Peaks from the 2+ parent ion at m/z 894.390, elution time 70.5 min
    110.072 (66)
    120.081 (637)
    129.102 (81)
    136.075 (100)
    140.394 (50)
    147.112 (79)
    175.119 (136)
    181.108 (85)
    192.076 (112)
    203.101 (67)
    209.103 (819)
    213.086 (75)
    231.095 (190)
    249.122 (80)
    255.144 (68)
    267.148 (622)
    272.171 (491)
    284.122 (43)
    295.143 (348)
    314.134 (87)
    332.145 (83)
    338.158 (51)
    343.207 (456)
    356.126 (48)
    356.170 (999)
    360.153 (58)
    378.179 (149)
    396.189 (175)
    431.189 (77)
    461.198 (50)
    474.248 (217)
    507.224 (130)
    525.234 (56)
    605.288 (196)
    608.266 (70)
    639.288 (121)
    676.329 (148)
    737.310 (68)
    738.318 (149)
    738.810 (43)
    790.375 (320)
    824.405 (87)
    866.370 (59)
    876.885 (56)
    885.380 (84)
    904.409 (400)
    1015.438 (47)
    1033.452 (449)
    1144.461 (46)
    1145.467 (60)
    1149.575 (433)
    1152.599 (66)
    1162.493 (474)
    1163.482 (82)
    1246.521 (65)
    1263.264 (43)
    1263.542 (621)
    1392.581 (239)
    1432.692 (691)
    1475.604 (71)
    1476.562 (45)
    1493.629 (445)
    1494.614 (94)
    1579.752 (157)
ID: FFTETEENNAMMAPR
Match probability: 0.99
Mods: none
Elemental formula: C76H114N20O26S2
Calculated mass: 1786.7655 Da
Matched intensity: 60%
Cleavages seen: 12 of 14
Protein: Serine/threonine-protein phosphatase (AXG93_3218s1140, A0A176WJC1)
Location: 282-296
Species: Marchantia polymorpha
Precursor neutral mass: 1786.765 Da
Ion assignments: Imm-F (120.081), a2 (267.148), y11 (1263.542), y2 (272.171), y10 (1162.493), y3 (343.207), y9 (1033.452), y13 (1493.629), y8 (904.409), b2 (295.143), y12 (1392.581), y4 (474.248), y5 (605.288), int TE (231.095), b3 (396.189), y13-18(2+) (738.318), b3-18 (378.179), y6 (676.329), y1 (175.119), b4-18 (507.224), int TET-18 (314.134), prec-18(2+) (885.380), int TET (332.145), int FT (249.122), int TE-18 (213.086), b5-18 (608.266), b6-18 (737.310), y2-17 (255.144), int TE-28 (203.101), y11-17 (1246.521), y10-17 (1145.467), b4 (525.234), y9-18 (1015.438), y13-17(2+) (738.810)

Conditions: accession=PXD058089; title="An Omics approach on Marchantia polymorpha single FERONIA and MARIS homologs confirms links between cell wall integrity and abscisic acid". The specimen is from Marchantia polymorpha. Experimental condition: run type: fraction series; material: thallus with rhizoids; pooled conditions: Tak-1, Tak-2, Mpfer-1, Mpmri-1; extract: strong cation exchange fractionation; fraction: SCX fraction 7. Proteolytic enzyme: trypsin. Fragmentation was carried out by HCD, with Q Exactive Plus as the instrument.